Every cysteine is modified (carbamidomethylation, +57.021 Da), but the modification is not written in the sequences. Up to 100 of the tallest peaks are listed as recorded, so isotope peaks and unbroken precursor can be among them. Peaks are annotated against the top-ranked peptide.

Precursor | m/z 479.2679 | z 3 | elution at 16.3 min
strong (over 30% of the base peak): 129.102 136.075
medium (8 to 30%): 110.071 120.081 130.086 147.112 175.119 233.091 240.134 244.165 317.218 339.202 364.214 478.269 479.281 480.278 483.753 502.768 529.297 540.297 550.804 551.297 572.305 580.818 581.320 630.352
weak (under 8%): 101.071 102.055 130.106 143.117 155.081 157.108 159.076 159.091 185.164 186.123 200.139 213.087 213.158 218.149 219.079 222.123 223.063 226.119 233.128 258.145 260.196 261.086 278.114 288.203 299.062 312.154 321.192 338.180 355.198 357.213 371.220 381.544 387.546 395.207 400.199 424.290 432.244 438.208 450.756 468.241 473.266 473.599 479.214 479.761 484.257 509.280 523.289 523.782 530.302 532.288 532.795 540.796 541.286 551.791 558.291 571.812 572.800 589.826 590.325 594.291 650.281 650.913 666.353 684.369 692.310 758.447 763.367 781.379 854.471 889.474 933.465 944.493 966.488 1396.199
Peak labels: y1 at 147.112, y2 at 218.149, y3 at 317.218, y4 at 432.244, y5 at 529.297, y6 at 666.353, y7 at 781.379, y9^2 at 483.753, y10^2 at 540.297, y11^2 at 589.826, b2 at 258.145, b3 at 357.213, y1-H2O at 129.102, y1-NH3 at 130.086, y2-H2O at 200.139, y7-H2O at 763.367, y11-H2O^2 at 580.818, b2-H2O at 240.134, b3-H2O at 339.202, a1 at 102.055, precursor-H2O^3 at 473.266, int(PDV) at 312.154, int(GKDH) at 438.208, imm H at 110.071, y1-H2O iso1 at 130.106, precursor-H2O^3 iso1 at 473.599, y9^2 iso1 at 484.257, y5 iso1 at 530.302, y10^2 iso1 at 540.796, y11-H2O^2 iso1 at 581.320, y11^2 iso1 at 590.325
Peptide matches:
  EKVLGKDHPDVAK - very high
PTMs: none
Molecular formula: C63H106N18O20
Precursor error: -0.8 ppm
Backbone bonds with an ion: 10 of 12
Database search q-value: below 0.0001
Source protein: Kinesin light chain 1 (KLC1, Q07866)
Species: Homo sapiens

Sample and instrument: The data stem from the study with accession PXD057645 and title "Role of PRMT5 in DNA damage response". The sample under study is from Homo sapiens. Sample conditions: treatment: untreated. For digestion, trypsin was used. Instrument = Orbitrap Exploris 240; fragmentation = HCD.